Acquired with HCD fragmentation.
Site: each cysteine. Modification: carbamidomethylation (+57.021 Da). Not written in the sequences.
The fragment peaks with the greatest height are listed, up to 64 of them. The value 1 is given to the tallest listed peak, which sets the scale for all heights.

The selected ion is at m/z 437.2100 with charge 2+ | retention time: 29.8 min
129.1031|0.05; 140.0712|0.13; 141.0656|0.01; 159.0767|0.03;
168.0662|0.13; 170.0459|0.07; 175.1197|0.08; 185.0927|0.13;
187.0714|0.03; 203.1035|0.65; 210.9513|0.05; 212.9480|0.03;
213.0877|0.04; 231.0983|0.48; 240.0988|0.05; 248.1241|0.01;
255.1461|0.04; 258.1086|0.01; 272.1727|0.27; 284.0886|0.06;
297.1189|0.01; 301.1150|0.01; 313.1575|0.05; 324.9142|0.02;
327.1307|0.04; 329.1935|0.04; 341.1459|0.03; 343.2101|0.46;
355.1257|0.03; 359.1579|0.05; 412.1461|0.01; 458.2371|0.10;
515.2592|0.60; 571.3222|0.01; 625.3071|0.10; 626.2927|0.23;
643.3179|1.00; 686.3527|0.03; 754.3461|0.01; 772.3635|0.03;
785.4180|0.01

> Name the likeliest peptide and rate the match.
TEQGDAPR, 99%

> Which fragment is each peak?
159.08 [internal DA-CO], 175.12 [y1], 187.07 [internal DA], 203.10 [a2], 213.09 [b2-H2O], 231.10 [b2], 240.10 [internal EQ-H2O], 255.15 [y2-NH3], 258.11 [internal EQ], 272.17 [y2], 301.12 [internal QGD], 313.16 [y6-H2O(2+)], 341.15 [b3-H2O], 343.21 [y3], 359.16 [b3], 458.24 [y4], 515.26 [y5], 625.31 [y6-H2O], 626.29 [y6-NH3], 643.32 [y6], 754.35 [y7-H2O], 772.36 [y7]

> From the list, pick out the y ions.
y1, y2, y3, y4, y5, y6 and y7.

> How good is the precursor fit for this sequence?
With a calculated m/z of 437.2067, the error comes to +7.6 ppm.

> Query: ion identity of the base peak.
The ion observed at m/z 643.3179 is y6. It represents the last 6 residues (QGDAPR), charge 1+.